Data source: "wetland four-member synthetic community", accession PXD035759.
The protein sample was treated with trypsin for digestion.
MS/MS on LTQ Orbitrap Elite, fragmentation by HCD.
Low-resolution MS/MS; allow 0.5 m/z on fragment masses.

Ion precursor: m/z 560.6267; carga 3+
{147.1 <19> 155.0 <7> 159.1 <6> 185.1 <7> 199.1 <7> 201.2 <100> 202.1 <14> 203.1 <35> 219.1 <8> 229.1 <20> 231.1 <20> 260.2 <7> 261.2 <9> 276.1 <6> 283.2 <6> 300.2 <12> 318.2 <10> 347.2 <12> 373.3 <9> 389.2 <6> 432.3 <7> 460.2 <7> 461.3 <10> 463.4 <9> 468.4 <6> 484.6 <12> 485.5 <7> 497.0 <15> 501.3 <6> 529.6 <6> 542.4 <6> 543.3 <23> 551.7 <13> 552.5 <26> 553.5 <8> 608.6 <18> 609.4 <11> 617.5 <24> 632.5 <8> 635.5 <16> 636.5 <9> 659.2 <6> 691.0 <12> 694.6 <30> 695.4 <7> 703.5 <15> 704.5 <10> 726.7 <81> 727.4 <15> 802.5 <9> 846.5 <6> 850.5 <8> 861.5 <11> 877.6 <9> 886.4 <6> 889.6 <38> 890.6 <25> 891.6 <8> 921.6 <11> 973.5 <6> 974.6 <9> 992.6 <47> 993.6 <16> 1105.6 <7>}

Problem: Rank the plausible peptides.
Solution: DIAM(ox)QIAASKPEYVK
Posterior probability: 0.99

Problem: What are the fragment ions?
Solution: 201.2 (a2); 726.7 (y13^2+); 992.6 (y9); 617.5 (y11^2+); 229.1 (b2); 147.1 (y1); 608.6 (y11-18^2+); 635.5 (y5); 993.6 (y9 iso1); 497.0 (y9^2+); 484.6 (y13^3+); 691.0 (y12^2+); 300.2 (b3); 921.6 (y8); 461.3 (y8^2+); 318.2 (y5^2+); 850.5 (y7); 1105.6 (y10)

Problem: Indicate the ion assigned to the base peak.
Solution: m/z 201.2 represents a2, namely the first 2 residues (DI), charge 1+, minus CO.